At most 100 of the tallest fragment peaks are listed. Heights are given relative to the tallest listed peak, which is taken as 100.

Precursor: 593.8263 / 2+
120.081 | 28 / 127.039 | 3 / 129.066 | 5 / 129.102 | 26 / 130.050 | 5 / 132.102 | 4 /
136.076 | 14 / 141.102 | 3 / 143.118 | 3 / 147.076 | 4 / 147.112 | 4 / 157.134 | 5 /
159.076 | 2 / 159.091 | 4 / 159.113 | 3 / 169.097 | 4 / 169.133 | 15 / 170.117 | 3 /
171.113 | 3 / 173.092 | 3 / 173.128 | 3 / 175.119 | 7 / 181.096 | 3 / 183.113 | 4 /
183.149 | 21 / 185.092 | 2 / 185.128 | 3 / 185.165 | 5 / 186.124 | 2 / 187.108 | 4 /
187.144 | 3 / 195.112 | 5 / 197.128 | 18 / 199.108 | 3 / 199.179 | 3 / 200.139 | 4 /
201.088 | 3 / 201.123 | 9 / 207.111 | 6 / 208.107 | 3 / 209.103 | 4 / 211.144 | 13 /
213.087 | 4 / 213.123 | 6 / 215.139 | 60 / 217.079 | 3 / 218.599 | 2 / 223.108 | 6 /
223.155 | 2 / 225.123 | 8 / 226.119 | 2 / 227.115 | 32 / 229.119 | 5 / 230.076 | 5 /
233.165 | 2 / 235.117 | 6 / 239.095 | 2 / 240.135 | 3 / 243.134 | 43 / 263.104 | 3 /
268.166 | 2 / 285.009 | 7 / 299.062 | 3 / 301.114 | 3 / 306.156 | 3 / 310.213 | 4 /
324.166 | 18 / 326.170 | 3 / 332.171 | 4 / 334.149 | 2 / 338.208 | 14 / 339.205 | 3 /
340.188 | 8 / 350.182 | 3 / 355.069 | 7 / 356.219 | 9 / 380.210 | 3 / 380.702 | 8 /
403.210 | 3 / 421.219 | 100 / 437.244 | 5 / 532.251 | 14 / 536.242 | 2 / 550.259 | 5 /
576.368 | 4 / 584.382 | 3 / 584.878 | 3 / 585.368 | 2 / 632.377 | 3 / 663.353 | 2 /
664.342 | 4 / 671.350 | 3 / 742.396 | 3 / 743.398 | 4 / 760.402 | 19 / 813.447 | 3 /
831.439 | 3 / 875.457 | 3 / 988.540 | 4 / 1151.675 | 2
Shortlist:
* EILAPLEPPHA - very strong, 99%
PTMs: none | Formula: C55H87N13O16 | Monoisotopic mass: 1185.6394 Da | Error: -1.1 ppm | Matched intensity: 55% | Measured neutral mass: 1185.638 Da | Termini: one end was not made by the enzyme | Residues the ladder does not order: E1-I2, H10-A11
Ion assignments:
internal AP-CO	141.102
internal LA-CO	157.134
internal AP	169.097
internal PL-CO	183.149
internal LA	185.128
internal PP	195.112
y2-H2O	209.103
internal PL	211.144
a2	215.139
b2-H2O	225.123
y2	227.115
internal PH	235.117
b2	243.134
y3-H2O	306.156
y3	324.166
y6++	332.171
b3-H2O	338.208
internal PLE	340.188
b3	356.219
y7++	380.702
y4-H2O	403.210
y4	421.219
y5-H2O	532.251
y5	550.259
y6	663.353
internal PLEPPH	671.350
y7-H2O	742.396
y7	760.402
y8	831.439

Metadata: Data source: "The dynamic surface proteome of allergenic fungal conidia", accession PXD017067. Recorded for this sample: organism: Alternaria alternata; material: resting conidia. Digestion of the proteins employed trypsin. MS/MS acquired on Q Exactive.